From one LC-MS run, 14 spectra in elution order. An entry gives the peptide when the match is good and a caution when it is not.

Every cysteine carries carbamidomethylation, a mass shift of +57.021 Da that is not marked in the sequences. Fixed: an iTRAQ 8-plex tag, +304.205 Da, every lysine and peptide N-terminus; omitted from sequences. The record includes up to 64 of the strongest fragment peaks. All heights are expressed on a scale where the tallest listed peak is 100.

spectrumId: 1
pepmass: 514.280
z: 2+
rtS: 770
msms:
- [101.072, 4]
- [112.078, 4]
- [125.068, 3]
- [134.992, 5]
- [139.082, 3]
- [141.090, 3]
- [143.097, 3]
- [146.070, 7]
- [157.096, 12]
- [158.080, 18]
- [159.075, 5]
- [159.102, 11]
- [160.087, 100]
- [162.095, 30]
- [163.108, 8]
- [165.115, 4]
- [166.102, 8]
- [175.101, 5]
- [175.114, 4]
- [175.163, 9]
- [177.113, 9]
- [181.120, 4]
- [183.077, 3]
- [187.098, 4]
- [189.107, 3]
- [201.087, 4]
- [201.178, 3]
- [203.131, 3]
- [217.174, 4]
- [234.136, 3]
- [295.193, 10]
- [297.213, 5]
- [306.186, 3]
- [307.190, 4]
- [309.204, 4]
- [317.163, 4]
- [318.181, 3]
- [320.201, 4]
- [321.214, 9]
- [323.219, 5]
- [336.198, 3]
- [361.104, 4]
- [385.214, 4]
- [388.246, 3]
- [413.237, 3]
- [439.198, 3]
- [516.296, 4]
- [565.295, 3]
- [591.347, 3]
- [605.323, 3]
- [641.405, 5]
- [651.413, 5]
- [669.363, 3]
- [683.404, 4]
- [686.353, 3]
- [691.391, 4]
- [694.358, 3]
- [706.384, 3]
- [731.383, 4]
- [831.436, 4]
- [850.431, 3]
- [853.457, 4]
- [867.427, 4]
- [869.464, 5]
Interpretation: unknown

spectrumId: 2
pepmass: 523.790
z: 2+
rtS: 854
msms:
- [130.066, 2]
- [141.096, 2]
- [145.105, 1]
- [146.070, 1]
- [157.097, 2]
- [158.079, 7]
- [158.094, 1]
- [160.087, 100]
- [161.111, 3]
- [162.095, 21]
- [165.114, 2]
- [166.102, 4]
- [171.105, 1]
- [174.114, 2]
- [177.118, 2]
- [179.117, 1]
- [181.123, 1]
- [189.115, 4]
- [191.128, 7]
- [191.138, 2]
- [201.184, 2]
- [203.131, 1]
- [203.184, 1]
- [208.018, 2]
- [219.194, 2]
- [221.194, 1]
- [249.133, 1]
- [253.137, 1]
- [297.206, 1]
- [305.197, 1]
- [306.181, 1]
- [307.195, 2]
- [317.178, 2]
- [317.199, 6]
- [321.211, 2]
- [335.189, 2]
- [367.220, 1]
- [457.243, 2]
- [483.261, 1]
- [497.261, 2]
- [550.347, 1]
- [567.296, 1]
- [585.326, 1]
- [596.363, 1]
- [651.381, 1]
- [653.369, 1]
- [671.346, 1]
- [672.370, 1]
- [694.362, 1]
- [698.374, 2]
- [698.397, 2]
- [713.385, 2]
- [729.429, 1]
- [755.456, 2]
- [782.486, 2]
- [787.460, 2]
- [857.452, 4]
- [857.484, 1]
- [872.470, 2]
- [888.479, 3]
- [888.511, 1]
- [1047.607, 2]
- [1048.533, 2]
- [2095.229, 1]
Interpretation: unassigned

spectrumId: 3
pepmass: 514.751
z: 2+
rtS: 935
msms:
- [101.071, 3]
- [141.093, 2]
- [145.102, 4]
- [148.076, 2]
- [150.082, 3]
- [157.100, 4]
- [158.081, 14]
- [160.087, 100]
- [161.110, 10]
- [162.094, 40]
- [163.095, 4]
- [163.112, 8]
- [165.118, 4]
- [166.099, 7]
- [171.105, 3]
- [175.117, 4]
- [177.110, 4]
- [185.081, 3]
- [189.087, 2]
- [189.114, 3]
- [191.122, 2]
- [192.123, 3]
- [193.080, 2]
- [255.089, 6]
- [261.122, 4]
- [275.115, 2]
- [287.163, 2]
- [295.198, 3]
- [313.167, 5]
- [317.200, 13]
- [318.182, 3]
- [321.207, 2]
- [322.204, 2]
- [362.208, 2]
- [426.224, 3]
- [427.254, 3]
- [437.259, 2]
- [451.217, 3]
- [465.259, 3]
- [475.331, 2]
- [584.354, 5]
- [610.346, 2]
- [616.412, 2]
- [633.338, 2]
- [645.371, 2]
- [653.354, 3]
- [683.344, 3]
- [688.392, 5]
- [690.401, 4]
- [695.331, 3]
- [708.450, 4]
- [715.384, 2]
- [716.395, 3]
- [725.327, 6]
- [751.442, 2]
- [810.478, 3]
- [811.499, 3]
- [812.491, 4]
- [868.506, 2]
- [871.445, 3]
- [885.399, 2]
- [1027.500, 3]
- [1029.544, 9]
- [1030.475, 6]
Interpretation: no reliable match

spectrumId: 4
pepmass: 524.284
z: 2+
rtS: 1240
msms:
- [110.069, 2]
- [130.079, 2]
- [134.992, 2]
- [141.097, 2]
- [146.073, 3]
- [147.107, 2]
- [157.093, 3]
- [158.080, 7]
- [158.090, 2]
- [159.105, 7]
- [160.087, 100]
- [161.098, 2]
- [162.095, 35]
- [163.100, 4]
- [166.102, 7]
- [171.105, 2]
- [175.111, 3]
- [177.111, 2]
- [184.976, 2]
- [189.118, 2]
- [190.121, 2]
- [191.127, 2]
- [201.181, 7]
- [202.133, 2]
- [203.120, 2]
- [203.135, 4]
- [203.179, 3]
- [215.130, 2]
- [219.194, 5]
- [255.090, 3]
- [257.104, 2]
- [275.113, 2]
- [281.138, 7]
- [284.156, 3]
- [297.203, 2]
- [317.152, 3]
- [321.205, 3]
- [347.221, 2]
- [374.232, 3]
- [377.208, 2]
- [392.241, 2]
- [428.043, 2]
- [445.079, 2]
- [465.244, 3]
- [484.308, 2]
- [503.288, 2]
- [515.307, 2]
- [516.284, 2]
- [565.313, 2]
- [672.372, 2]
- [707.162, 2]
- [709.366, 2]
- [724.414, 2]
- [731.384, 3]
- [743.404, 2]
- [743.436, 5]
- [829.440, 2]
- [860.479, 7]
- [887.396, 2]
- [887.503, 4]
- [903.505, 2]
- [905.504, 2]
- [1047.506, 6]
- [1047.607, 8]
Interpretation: not identified

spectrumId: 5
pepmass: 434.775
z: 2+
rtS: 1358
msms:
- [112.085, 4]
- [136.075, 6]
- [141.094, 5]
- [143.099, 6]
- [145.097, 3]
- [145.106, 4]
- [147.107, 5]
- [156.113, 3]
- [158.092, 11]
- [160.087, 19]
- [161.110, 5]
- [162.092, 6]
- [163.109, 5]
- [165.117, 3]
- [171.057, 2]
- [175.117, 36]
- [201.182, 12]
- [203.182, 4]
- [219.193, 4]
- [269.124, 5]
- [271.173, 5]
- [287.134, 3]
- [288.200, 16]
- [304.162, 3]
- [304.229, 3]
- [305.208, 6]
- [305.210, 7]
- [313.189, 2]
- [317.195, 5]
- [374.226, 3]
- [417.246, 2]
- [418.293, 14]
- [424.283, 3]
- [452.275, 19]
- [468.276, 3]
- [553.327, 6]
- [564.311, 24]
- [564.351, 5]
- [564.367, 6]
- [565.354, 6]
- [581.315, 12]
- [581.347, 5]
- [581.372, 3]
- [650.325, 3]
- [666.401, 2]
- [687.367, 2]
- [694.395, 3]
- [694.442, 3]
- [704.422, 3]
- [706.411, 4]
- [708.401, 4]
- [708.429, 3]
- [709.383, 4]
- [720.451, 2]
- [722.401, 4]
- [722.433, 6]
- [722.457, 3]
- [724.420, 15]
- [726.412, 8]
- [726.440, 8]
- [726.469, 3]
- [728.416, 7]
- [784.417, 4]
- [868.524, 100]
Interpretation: no peptide assigned

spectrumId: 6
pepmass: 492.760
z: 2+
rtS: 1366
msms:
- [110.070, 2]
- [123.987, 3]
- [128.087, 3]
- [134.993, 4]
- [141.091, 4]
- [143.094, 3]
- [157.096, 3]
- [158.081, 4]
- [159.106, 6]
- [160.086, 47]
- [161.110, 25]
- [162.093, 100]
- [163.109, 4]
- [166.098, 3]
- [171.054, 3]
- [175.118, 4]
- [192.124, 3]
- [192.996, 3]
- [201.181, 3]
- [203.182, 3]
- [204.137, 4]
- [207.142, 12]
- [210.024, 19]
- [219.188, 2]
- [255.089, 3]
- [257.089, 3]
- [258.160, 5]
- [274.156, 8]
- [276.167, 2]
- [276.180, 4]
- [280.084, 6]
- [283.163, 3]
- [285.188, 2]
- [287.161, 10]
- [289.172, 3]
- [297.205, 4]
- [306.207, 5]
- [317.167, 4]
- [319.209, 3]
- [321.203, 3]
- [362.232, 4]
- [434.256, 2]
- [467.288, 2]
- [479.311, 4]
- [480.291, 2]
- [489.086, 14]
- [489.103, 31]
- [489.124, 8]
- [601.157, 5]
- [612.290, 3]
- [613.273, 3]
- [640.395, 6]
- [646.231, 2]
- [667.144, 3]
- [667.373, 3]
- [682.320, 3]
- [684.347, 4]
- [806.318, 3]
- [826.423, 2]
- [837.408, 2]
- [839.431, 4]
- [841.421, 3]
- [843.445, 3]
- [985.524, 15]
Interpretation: unassigned

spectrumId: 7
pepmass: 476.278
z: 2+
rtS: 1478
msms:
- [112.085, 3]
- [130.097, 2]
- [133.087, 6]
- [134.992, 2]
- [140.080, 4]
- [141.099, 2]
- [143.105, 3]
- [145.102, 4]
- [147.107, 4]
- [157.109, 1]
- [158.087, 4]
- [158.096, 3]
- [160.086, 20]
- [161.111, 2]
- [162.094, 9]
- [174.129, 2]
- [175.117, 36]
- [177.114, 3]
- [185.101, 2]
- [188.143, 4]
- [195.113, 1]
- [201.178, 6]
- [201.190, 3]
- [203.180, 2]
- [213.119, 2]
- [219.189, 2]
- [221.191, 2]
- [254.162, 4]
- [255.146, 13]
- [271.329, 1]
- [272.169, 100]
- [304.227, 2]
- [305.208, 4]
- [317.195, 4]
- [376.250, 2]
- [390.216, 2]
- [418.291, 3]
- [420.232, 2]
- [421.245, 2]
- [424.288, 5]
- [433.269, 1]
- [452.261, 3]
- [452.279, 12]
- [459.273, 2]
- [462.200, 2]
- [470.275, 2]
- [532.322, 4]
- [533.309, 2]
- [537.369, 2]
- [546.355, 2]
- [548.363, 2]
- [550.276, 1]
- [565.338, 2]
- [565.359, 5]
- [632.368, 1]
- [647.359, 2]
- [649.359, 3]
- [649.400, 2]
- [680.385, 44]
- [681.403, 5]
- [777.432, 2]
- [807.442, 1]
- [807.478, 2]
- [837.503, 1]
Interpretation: none found

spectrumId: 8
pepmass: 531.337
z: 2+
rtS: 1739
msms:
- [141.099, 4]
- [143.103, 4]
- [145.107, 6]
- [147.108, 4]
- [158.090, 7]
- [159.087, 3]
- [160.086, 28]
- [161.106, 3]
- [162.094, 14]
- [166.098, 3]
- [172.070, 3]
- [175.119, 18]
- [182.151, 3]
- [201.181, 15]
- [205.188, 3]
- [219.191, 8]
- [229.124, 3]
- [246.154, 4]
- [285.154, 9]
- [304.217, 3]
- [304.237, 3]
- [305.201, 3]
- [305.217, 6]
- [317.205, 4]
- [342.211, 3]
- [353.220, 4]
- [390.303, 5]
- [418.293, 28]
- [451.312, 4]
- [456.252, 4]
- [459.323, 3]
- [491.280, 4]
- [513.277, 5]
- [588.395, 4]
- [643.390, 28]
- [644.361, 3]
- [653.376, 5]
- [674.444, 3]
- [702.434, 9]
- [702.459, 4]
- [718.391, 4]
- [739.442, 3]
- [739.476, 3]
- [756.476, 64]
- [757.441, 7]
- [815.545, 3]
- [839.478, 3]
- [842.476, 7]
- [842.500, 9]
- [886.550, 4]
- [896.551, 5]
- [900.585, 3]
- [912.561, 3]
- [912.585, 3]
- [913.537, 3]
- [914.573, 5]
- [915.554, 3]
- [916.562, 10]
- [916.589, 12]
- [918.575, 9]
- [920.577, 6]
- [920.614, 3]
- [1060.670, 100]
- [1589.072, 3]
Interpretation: none found

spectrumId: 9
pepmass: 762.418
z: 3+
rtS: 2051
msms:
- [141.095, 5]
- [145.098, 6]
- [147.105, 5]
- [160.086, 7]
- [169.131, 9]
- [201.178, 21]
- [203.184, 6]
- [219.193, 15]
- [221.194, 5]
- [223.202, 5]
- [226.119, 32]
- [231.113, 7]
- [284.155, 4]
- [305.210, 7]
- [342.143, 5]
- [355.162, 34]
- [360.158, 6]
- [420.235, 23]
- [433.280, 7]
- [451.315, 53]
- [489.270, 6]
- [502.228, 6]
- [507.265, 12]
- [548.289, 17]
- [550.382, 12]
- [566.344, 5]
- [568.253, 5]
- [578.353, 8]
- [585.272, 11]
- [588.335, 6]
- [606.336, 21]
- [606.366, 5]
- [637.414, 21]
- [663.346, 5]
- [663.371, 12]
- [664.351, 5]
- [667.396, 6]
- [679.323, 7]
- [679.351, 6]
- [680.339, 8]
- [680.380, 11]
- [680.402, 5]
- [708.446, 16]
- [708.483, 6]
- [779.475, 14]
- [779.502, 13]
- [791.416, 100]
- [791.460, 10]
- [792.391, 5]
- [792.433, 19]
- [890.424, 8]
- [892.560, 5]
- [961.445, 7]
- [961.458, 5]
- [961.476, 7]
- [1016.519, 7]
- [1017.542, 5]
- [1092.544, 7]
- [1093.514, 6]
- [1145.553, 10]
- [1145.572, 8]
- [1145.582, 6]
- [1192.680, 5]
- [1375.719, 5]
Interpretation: unidentified

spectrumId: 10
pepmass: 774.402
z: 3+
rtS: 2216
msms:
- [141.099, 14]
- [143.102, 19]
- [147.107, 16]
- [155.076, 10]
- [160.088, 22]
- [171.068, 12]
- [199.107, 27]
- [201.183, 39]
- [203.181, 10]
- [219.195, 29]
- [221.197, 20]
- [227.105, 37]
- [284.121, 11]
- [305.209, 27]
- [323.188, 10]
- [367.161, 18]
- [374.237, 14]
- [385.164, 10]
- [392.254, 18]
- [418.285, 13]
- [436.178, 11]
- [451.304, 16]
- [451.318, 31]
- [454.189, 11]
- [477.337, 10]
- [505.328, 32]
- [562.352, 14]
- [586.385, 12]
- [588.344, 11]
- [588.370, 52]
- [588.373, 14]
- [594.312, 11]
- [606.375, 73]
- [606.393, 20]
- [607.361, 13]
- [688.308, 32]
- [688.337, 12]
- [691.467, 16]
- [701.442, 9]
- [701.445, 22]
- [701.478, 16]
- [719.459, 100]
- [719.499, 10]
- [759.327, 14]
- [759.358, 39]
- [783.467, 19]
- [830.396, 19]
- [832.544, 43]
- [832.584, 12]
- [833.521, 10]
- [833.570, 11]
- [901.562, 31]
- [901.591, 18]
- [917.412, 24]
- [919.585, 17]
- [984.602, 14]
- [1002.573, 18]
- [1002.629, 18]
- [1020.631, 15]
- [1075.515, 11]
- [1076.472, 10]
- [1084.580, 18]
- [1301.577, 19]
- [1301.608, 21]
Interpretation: unassigned

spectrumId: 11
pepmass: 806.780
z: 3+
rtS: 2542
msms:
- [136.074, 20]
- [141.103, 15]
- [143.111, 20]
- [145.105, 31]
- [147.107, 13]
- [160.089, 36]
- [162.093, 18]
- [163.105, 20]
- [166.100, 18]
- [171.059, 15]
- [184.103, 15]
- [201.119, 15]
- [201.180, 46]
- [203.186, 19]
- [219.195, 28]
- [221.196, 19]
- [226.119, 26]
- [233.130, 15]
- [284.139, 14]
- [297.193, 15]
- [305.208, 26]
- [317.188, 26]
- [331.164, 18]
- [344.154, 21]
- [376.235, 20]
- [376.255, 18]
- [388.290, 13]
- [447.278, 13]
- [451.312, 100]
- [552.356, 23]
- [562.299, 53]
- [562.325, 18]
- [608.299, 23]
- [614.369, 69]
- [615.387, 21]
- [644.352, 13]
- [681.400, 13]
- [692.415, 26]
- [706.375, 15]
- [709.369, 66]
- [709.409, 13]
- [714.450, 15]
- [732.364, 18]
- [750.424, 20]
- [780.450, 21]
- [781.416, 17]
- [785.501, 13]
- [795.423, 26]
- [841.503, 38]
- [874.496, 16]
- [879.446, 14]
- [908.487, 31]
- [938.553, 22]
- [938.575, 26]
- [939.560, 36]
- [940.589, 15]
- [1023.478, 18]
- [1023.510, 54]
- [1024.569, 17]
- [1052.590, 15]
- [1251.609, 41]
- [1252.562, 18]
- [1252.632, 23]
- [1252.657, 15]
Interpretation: unassigned

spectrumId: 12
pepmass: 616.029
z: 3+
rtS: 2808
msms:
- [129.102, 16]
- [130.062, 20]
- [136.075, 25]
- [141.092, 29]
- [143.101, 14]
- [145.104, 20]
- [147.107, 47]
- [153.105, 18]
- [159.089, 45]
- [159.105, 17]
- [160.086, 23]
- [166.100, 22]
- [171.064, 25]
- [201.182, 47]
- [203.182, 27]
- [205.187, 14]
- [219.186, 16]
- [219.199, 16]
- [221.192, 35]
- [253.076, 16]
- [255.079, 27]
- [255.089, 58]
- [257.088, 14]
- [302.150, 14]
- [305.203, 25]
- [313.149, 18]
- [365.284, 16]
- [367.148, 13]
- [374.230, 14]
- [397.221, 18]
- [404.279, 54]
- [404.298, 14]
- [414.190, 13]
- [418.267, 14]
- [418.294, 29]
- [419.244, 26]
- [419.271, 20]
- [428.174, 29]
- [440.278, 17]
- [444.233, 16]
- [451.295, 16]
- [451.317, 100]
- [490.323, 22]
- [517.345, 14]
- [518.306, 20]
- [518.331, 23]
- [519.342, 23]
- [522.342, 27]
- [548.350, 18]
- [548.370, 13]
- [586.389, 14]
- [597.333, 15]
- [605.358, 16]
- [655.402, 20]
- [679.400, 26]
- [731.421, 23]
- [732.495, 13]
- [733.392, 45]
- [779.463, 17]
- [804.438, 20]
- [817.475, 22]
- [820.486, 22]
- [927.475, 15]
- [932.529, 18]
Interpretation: no peptide assigned

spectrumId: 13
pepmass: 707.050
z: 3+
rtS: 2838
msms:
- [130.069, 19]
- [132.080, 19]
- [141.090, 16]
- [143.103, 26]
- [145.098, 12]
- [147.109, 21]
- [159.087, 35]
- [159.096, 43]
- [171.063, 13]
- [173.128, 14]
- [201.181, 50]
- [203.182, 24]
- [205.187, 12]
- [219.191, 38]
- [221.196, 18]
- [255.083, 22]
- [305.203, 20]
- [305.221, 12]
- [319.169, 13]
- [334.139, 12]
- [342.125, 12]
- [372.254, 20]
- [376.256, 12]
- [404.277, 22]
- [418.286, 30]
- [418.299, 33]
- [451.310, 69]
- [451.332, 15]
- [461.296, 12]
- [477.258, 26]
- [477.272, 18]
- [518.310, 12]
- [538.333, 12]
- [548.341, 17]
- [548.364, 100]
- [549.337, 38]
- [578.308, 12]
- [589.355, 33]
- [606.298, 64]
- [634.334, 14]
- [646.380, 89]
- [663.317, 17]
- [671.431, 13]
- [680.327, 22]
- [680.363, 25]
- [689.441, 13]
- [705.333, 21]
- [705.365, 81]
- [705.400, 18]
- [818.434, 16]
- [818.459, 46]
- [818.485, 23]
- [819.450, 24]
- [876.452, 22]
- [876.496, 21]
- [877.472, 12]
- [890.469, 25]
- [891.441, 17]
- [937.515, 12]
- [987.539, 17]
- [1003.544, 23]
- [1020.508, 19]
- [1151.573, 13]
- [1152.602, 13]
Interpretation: GDEVIFGEFSWPK
Estimated probability: 70%
Could also be: something unlisted (30%)
What each peak is: 548.364: y2, 705.365: b4, 451.310: y1, 606.298: b3, 818.459: b5, 159.087: immonium W, 477.258: b2, 1151.573: b8, 578.308: a3

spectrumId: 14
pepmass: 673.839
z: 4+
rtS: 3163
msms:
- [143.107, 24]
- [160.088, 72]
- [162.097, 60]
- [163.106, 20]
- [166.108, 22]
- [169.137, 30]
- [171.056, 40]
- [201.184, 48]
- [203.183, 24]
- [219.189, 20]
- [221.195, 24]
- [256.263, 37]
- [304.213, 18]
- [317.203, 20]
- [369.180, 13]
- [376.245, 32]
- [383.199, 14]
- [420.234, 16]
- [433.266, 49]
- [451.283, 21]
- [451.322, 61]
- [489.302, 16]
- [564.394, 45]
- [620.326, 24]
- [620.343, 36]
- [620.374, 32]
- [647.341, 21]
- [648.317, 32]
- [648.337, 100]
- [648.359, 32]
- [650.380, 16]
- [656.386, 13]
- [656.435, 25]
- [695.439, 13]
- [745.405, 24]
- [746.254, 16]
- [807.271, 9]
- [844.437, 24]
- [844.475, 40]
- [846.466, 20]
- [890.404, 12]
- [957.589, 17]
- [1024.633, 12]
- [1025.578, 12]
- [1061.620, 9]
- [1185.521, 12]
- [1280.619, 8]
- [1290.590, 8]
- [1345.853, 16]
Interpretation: no reliable match

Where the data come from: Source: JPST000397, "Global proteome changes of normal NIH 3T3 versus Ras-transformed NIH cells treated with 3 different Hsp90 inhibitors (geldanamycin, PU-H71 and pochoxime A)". Sample from Mus musculus. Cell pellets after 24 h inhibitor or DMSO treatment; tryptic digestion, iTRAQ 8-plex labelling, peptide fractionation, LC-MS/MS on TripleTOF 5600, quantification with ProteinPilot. Recorded for this sample: material: cultured fibroblast cells; time: 24 h treatment; medium: DMEM with 10% fetal bovine serum; mixed in run: normal NIH-3T3 and Ras-transformed NIH-3T3 cells treated with vehicle (DMSO), geldanamycin, PU-H71 or pochoxime A. Enzyme used for proteolysis: trypsin. The instrument in this experiment was TripleTOF 5600.